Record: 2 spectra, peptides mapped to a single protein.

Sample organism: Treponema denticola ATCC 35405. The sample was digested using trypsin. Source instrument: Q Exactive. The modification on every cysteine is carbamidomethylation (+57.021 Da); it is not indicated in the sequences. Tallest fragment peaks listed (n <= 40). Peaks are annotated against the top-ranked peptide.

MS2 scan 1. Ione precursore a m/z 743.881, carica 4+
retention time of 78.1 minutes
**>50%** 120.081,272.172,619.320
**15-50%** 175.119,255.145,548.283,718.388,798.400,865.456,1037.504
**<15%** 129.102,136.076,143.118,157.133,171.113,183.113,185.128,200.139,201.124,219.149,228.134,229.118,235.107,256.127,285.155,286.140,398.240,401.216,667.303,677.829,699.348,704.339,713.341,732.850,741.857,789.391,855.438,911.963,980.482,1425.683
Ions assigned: 175.119 -> y1 +R; 272.172 -> y2 +P; 401.216 -> y3 +E; 548.283 -> y4 +F; 619.320 -> y5 +A; 718.388 -> y6 +V; 865.456 -> y7 +F; 980.482 -> y8 +D; 1037.504 -> y9 +G; 229.118 -> b2 +LD; 667.303 -> b6; 677.829 -> b12++; 1425.683 -> b13 +A; 713.341 -> b13++; 798.400 -> b15++ +LG; 911.963 -> b17++ +IN; 255.145 -> y2-NH3; 704.339 -> b13-H2O++; 789.391 -> b15-H2O++; 201.124 -> a2; 143.118 -> int LG-CO; 157.133 -> int LA-CO; 171.113 -> int LG; 185.128 -> int LA; 200.139 -> int IN-CO; 228.134 -> int IN; 285.155 -> int GIN; 286.140 -> int IGD; 398.240 -> int LGIN; 120.081 -> imm. F
Sequence: LDAETHSKEETLALGINIGDFVAFEPR (99%)

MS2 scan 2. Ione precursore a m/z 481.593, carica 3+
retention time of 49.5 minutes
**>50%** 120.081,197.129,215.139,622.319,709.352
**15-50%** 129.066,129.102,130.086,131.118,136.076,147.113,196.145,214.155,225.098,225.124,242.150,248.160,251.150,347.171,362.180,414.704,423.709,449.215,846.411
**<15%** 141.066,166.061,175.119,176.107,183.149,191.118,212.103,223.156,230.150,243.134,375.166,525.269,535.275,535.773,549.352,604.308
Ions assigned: 147.113 -> y1 +K; 248.160 -> y2 +T; 525.269 -> y5 +GGY; 622.319 -> y6 +P; 709.352 -> y7 +S; 846.411 -> y8 +H; 423.709 -> y8++; 243.134 -> b2 +EL; 129.102 -> y1-H2O; 130.086 -> y1-NH3; 230.150 -> y2-H2O; 604.308 -> y6-H2O; 414.704 -> y8-H2O++; 535.275 -> y10-H2O++; 225.124 -> b2-H2O; 215.139 -> a2; 212.103 -> int PGG; 214.155 -> int LQ-CO; 223.156 -> int IH-CO; 225.098 -> int HS; 242.150 -> int LQ; 251.150 -> int IH; 375.166 -> int PGGY; 136.076 -> imm. Y; 535.773 -> y10-H2O++ M+1
Sequence: ELLQIHSPGGYTK (99%)

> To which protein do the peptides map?
Uncharacterized protein (TDE_0017, Q73RR8).

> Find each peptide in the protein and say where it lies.
ELLQIHSPGGYTK (12-24), LDAETHSKEETLALGINIGDFVAFEPR (143-169).

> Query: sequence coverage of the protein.
40/342 residues (12%).